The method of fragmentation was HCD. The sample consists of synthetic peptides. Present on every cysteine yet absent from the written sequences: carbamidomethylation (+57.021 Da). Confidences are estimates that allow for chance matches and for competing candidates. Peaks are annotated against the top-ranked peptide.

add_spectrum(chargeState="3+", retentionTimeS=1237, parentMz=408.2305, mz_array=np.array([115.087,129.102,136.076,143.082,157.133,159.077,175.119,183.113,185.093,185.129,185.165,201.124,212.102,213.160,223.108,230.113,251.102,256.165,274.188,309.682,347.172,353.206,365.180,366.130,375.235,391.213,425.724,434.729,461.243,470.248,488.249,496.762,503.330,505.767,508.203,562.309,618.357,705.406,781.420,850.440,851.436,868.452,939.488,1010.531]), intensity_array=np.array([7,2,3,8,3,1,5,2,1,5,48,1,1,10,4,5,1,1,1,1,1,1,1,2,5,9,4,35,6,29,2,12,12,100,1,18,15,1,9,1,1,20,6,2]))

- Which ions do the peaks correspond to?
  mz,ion
175.12,y1
274.19,y2
375.24,y3
503.33,y4
618.36,y5
309.68,y5(2+)
781.42,y6
391.21,y6(2+)
868.45,y7
434.73,y7(2+)
939.49,y8
470.25,y8(2+)
1010.53,y9
505.77,y9(2+)
562.31,y10(2+)
213.16,b2
850.44,y7-H2O
425.72,y7-H2O(2+)
461.24,y8-H2O(2+)
496.76,y9-H2O(2+)
185.17,a2
115.09,int(AA-CO)
143.08,int(AA)
157.13,int(IA-CO)
159.08,int(AS)
183.11,int(TV-H2O)
185.13,int(IA)
201.12,int(TV)
212.10,int(AAS-H2O)
223.11,int(SY-CO)
230.11,int(AAS)
251.10,int(SY)
256.17,int(IAA)
366.13,int(SYD)
136.08,imm Y

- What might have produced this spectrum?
  VIAASYDKTVR (high, 99%)

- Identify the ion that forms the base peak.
  That's y9(2+) at m/z 505.767, in other words the last 9 residues (AASYDKTVR), charge 2+.

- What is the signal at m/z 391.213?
  What appears at m/z 391.213 is y6(2+), namely the last 6 residues (YDKTVR), charge 2+.

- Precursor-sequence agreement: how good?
  Error -1.7 ppm vs. calculated m/z 408.2312.